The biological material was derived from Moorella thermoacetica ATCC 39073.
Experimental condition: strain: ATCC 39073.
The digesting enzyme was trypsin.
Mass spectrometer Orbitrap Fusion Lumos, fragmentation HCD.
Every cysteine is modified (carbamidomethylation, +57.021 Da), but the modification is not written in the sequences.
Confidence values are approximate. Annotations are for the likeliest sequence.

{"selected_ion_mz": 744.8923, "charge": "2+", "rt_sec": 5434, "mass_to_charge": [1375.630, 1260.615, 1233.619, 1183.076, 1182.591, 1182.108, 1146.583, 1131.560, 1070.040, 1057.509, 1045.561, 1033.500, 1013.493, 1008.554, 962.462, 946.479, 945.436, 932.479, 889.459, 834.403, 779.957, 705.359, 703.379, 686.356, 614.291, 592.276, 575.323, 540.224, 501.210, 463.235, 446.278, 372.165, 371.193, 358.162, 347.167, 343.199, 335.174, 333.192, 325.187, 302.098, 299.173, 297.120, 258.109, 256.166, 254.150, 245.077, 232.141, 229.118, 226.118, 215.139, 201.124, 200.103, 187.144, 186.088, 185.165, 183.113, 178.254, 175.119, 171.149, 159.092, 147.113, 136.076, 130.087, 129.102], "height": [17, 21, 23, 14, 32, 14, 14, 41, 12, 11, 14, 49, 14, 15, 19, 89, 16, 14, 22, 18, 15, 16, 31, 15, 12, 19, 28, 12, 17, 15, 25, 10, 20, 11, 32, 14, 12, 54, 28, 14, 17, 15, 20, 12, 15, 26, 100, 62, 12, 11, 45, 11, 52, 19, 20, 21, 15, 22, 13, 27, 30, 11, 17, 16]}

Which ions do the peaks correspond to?
y1	147.113
y3	335.174
y4	463.235
y5	592.276
y6	705.359
y7	834.403
y8	962.462
y9	1033.500
y10	1146.583
y11	1233.619
b3	256.166
b4	343.199
y1-18	129.102
y1-17	130.087
y8-17	945.436
b4-18	325.187
internal QEI	371.193

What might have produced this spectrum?
- AALSLAQEIEQMGK | very strong
Looks chimeric with: LDEGQGWQELWK [z=2] - b2 229.118, y2 333.192, b3 358.162, y3 446.278, y4 575.323, y5 703.379, y6 889.459, y7 946.479, y9 1131.560, y11 1375.630